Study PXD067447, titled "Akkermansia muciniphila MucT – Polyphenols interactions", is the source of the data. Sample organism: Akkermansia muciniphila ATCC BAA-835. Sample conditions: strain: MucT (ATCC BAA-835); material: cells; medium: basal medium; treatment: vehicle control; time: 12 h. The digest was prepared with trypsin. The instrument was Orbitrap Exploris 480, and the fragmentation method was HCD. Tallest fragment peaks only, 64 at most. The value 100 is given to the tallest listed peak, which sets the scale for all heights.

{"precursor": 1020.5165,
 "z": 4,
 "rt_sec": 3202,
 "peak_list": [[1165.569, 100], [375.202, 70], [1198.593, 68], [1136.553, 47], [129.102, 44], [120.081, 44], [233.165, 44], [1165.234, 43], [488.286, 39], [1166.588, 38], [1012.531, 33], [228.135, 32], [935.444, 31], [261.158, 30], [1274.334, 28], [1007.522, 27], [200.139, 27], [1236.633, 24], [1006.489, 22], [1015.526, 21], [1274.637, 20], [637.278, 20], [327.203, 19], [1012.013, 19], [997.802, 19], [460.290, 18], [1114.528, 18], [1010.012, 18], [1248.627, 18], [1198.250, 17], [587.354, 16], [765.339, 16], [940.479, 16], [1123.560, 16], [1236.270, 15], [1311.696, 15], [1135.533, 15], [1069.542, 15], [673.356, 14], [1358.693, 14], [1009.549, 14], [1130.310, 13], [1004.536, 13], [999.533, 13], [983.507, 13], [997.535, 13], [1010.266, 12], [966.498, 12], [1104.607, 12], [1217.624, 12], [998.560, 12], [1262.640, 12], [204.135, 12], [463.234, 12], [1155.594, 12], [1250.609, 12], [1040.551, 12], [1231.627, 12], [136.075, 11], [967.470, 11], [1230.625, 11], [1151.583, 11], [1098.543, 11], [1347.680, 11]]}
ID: FLNLVSAEPDIARVPFMVDSSKWEVLEAGLQC(pam)MQGK (weak)
Precursor neutral mass: 4078.037 Da
Peak labels: 375.20 b3+, 1136.55 b21-NH3++, 129.10 y1-H2O+, 120.08 Imm-F, 233.17 a2+, 488.29 b4+, 935.44 y8+, 261.16 b2+, 1006.49 y9+, 637.28 y5+, 327.20 internal-NLV, 460.29 a4+, 1248.63 y11+, 587.35 b5+, 765.34 y6+, 1135.53 y10+, 204.14 y2+, 463.23 y4+, 1347.68 y12+